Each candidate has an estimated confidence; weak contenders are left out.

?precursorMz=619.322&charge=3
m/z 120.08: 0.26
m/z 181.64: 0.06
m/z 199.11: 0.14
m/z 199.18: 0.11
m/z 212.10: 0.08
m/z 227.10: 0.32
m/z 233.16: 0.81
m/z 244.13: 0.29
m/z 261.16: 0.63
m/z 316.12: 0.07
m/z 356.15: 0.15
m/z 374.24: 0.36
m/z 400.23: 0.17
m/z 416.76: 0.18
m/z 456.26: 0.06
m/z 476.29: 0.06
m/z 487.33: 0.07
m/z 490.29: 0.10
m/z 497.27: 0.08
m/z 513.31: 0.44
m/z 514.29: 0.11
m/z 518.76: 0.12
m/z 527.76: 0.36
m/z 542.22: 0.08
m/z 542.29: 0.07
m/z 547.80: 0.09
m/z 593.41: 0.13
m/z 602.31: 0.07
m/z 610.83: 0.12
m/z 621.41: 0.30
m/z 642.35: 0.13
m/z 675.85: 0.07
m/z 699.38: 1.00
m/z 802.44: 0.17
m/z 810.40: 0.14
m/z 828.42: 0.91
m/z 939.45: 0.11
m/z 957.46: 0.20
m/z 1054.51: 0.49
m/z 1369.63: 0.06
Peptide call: FILIGSGNPEEGELRPQ, probability 99%
Calculated monoisotopic mass: 1854.9476 Da; Bond coverage: 11 of 16; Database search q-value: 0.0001; Specificity: one end was not made by the enzyme
Peaks accounted for: 120.08: immonium F | 212.10: int NP | 227.10: y2-NH3 | 233.16: a2 | 244.13: y2 | 261.16: b2 | 316.12: int GSGN | 356.15: int PEE | 374.24: b3 | 400.23: y3 | 456.26: int GELR | 487.33: b4 | 513.31: y4 | 518.76: y9-H2O++ | 527.76: y9++ | 642.35: y5 | 699.38: y6 | 802.44: b8 | 810.40: y7-H2O | 828.42: y7 | 939.45: y8-H2O | 957.46: y8 | 1054.51: y9 | 1369.63: y13

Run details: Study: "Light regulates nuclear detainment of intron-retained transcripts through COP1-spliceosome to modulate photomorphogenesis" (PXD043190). The sample was prepared from Arabidopsis thaliana. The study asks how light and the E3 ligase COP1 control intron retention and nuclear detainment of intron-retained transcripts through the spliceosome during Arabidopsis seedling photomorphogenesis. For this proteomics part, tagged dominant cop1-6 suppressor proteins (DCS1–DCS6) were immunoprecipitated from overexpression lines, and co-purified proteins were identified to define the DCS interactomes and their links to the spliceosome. The sample: genotype: DCS1 overexpression (YFP tag); treatment: immunoprecipitation bait DCS1 (YFP tag). Digestion was done with trypsin. Spectra were recorded on Orbitrap Fusion using HCD fragmentation.